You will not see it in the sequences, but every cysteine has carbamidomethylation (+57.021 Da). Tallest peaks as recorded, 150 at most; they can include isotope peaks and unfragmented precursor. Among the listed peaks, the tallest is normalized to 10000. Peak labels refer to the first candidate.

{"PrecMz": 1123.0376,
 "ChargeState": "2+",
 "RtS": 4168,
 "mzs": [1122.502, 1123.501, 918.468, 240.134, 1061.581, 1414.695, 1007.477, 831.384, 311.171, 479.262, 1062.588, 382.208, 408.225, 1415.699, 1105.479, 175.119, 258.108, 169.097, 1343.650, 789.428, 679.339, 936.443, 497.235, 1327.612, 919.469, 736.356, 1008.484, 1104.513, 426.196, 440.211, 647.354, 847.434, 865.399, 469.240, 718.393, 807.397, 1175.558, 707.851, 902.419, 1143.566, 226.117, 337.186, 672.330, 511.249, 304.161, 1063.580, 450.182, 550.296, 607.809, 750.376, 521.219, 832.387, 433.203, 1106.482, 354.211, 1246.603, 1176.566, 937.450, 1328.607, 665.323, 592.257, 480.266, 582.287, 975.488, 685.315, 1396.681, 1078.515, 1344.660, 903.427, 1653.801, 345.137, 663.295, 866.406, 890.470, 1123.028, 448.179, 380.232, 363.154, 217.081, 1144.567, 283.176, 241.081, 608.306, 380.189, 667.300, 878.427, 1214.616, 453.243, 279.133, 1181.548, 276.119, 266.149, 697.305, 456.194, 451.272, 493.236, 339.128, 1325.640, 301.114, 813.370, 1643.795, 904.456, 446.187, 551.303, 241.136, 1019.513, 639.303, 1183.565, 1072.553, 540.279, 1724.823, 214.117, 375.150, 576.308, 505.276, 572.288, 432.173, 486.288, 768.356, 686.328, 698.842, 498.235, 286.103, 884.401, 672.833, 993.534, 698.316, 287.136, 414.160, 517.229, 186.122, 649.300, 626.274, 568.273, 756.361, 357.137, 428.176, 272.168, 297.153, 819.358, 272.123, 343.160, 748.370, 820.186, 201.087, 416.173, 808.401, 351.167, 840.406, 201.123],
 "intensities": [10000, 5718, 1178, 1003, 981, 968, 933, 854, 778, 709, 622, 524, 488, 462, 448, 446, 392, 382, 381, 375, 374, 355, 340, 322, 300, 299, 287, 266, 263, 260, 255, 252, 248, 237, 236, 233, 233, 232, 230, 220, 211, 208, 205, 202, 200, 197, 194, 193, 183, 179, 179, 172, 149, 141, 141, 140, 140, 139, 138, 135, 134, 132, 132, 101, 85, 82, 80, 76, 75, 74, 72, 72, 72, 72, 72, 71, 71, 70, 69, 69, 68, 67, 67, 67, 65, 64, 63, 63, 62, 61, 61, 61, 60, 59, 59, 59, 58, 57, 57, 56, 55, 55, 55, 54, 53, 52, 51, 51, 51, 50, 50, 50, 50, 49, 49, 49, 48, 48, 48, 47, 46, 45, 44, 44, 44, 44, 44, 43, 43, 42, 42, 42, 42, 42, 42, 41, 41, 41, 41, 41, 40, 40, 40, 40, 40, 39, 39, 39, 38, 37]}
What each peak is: b2 at 169.097 | int(AE) at 201.087 | int(AAA) at 214.117 | int(SE) at 217.081 | int(PQ) at 226.117 | b3 at 240.134 | b3 M+1 at 241.136 | y2-H2O at 258.108 | int(PAP) at 266.149 | int(AAE) at 272.123 | y2 at 276.119 | int(PQA) at 297.153 | int(APAA) at 311.171 | b4 at 337.186 | int(AAAE) at 343.160 | y3-H2O at 345.137 | y3 at 363.154 | int(ASSE) at 375.150 | a5 at 380.232 | int(PAAAA) at 382.208 | b5 at 408.225 | int(AEPQ) at 426.196 | y4-H2O at 432.173 | int(PAAAE) at 440.211 | y4 at 450.182 | int(PAAAAS) at 469.240 | b6 at 479.262 | b6 M+1 at 480.266 | int(PQAEA) at 497.235 | int(PQAEA) M+1 at 498.235 | int(PAPAAP) at 505.276 | y5 at 521.219 | b7 at 576.308 | y6 at 592.257 | b8 at 647.354 | y7 at 663.295 | b9 at 718.393 | b10 at 789.428 | y9-H2O at 813.370 | y9 at 831.384 | y9 M+1 at 832.387 | y10-H2O at 884.401 | a11 at 890.470 | y10 at 902.419 | y10 M+1 at 903.427 | b11 at 918.468 | b11 M+1 at 919.469 | b13 at 1143.566 | b13 M+1 at 1144.567 | b14 at 1214.616 | b15-H2O at 1325.640 | y14 at 1327.612 | y14 M+1 at 1328.607 | b15 at 1343.650 | b15 M+1 at 1344.660 | b16-H2O at 1396.681 | b16 at 1414.695 | b16 M+1 at 1415.699 | b19 at 1653.801
Candidate: APAPAAPAAAEPQAEAPAAAASSEQ, confident
Modified residues: none; Matched intensity: 34%; Species: Mus musculus; Residues whose order the peaks leave open: A1-P2, P12-Q13, P17-A18, E24-Q25

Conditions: Organism(s): Mus musculus. Sample details: genotype: wild type. The protease here was trypsin. Note that the data were acquired on Q Exactive Plus with HCD fragmentation.